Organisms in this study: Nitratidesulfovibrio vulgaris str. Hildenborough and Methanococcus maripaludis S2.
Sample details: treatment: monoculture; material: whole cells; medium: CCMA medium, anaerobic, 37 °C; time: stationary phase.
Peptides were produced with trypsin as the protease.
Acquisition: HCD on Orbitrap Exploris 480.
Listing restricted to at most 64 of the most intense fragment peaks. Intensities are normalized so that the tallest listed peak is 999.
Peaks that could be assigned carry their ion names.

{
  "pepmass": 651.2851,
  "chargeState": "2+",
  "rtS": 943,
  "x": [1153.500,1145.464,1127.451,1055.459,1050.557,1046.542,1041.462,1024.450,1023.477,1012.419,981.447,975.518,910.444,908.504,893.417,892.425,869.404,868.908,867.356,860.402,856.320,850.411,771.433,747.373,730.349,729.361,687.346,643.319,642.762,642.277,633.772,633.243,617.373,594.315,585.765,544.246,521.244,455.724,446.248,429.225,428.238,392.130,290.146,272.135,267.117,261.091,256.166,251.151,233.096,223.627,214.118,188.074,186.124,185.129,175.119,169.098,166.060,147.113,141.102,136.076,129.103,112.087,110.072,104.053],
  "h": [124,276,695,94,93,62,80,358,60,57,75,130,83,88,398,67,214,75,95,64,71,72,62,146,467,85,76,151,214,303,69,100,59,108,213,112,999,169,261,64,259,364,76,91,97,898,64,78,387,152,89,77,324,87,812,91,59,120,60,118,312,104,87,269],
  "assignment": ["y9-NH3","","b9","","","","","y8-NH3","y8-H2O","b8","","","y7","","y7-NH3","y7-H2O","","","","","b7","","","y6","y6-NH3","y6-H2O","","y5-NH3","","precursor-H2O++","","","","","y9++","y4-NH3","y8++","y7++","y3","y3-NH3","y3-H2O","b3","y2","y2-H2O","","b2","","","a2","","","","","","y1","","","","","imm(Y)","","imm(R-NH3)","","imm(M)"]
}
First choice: MEMYSVDRDR
Reliability: firm
Other possibilities: none close
Mods: none; Formula: C52H84N16O19S2; Precursor mass error: +1.3 ppm; Intensity explained: 68%; Measured neutral mass: 1300.556 Da; Residues whose order the peaks leave open: S5-D7